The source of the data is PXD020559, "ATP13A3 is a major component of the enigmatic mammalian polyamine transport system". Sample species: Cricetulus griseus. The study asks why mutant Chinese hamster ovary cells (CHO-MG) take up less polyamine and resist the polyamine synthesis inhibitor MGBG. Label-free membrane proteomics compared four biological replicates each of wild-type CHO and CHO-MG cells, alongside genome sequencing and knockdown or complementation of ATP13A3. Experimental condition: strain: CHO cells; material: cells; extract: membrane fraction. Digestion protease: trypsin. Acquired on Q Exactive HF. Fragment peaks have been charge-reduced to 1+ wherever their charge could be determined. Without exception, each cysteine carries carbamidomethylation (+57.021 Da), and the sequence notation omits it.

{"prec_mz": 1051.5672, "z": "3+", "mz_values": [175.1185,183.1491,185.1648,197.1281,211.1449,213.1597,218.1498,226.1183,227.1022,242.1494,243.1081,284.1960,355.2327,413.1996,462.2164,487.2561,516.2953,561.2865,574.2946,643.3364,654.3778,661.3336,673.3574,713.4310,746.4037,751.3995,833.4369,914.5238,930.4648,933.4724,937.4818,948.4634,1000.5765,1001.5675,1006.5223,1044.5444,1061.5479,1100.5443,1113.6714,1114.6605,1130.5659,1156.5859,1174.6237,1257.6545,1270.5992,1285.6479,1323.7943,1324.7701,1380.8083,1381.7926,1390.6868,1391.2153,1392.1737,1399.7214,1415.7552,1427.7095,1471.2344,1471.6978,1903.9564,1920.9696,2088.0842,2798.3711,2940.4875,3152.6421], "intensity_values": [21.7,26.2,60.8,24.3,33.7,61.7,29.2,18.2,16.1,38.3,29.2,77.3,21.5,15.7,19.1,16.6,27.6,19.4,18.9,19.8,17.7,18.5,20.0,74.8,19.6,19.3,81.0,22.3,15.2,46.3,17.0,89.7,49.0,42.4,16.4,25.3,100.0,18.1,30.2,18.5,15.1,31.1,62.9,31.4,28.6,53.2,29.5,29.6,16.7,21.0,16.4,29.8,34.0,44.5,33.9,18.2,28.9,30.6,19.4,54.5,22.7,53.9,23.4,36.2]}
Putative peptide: LANQFSIYKPVTDLFLQLLDSGKVDEAK
ID confidence: strong, 90%
Formula: C145H230N34O44; Matched intensity: 33%; Bond coverage: 13 of 27; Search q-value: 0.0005; Protein: Leucine-rich PPR motif-containing protein, mitochondrial (Lrpprc, G3GV47); Location: 1242-1269; Organism: Cricetulus griseus; Observed mass: 3151.680 Da
Peak assignments: 1061.5479 is y10; 948.4634 is y9; 833.4369 is y8; 1174.6237 is y11; 1285.6479 is y12-NH3; 1415.7552 is y13; 218.1498 is y2; 1044.5444 is y19++; 2088.0842 is y19; 355.2327 is internal LQL; 673.3574 is b12-NH3++; 643.3364 is y12-NH3++; 746.4037 is y7; 561.2865 is y5; 462.2164 is y4; 574.2946 is b5; 661.3336 is b6; 937.4818 is b8; 413.1996 is internal PVTD; 930.4648 is y9-H2O